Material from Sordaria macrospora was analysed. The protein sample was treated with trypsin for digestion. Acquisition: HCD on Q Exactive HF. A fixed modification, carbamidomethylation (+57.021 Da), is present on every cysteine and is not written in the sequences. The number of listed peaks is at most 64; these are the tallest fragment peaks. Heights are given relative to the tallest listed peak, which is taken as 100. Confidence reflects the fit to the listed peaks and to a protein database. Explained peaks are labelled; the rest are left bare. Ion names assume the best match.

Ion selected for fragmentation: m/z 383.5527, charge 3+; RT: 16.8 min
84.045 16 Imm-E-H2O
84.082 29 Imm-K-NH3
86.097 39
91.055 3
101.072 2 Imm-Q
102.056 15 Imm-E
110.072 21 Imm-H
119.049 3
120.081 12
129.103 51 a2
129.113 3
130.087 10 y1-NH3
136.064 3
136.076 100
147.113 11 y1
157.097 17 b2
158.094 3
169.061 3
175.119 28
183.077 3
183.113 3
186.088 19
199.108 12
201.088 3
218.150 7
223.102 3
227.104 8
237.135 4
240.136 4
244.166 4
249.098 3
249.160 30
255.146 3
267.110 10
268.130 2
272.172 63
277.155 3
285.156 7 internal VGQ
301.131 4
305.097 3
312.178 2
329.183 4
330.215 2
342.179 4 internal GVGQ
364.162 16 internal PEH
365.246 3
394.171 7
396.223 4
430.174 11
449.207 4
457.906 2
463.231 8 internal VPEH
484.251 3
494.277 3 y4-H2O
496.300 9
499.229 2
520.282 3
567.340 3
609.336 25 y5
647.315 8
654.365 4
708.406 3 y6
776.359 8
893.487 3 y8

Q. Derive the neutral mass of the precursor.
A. Taking the proton mass 1.00728 off the m/z and then multiplying by 3 gives 1147.636 Da.

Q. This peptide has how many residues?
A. Peptide length = 11 residues.

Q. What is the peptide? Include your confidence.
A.
#1 VGVGQVPEHVK	98%

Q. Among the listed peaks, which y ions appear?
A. y1, y5, y6 and y8.

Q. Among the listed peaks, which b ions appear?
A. b2.

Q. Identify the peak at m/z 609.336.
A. The ion y5 accounts for m/z 609.336: the last 5 residues (PEHVK), charge 1+.